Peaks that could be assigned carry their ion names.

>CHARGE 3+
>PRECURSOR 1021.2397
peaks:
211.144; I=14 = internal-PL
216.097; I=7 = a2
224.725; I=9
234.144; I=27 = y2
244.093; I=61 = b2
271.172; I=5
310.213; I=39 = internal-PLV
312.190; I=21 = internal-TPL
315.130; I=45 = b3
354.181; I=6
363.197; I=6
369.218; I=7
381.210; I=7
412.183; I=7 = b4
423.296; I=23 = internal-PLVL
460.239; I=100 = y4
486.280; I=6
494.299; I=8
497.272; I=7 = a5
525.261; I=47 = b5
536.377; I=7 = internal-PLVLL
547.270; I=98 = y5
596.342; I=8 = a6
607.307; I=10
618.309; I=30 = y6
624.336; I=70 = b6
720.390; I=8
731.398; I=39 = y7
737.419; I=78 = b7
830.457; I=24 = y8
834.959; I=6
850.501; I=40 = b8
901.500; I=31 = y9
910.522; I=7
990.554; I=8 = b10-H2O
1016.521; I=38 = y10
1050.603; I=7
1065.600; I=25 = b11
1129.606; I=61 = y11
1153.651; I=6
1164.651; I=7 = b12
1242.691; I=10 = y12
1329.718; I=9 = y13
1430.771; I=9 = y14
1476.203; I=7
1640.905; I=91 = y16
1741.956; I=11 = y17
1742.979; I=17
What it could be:
1) [Carbamidomethyl]-ADAPLVLLSAGVGVTPLTSILDAVLASPESK | 75%
Observed mass: 3060.697 Da

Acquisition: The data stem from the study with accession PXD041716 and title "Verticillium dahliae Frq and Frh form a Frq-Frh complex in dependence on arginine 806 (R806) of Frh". Sample origin: Verticillium dahliae JR2. The study tests whether the clock proteins Frq and Frh of the plant pathogenic fungus Verticillium dahliae form a complex, and whether this depends on arginine 806 of Frh. GFP pull-downs from strains expressing Frh-GFP or Frh(R806H)-GFP were compared with a wild-type control carrying free GFP, in three biological replicates. Conditions of this sample: strain: JR2; material: mycelium; medium: simulated xylem medium; time: 2 days; extract: GFP pull-down eluate. Proteolysis: trypsin. The instrument in this experiment was Q Exactive HF. Charge deconvolution was applied to those fragments whose charge was readable.